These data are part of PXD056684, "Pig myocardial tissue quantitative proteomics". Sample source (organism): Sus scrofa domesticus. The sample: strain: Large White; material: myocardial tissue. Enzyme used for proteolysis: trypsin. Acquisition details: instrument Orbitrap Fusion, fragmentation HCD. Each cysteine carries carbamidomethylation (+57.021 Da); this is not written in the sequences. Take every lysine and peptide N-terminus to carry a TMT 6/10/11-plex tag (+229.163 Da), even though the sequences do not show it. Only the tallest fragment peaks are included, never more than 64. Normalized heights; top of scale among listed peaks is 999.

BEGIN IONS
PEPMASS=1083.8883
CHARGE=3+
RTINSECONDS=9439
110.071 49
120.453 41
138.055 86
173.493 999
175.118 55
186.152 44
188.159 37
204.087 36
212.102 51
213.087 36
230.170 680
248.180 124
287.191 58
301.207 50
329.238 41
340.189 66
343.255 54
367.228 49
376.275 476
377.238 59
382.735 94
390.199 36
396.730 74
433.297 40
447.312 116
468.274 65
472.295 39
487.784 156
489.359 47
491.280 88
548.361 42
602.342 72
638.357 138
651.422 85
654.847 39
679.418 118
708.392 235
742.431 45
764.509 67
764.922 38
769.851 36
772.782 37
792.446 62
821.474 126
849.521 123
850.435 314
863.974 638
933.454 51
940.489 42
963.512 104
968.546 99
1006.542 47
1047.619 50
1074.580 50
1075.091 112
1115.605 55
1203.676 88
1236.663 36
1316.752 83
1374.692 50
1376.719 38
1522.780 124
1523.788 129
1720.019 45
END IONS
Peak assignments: {"Imm-H": 110.07, "int GPG": 212.10, "tag ion": 230.17, "b5++": 340.19, "b1": 367.23, "y1": 376.28, "b6++": 396.73, "y2": 447.31, "b2": 468.27, "b8-H2O++": 487.78, "y3": 548.36, "b11++": 654.85, "y4": 708.39, "b6": 792.45, "y5": 821.47, "y6": 968.55, "y7": 1115.61}
Putative peptide: HTGPGILSMANAGPNTNGSQFFICTAK [fairly high]
Modified residues: only the fixed ones
Molecular formula: C136[13C]8H227N37[15N]2O42S2
Calculated monoisotopic mass: 3248.6476 Da
Precursor mass error: -1.4 ppm
Bond coverage: 12 of 26
Measured neutral mass: 3248.643 Da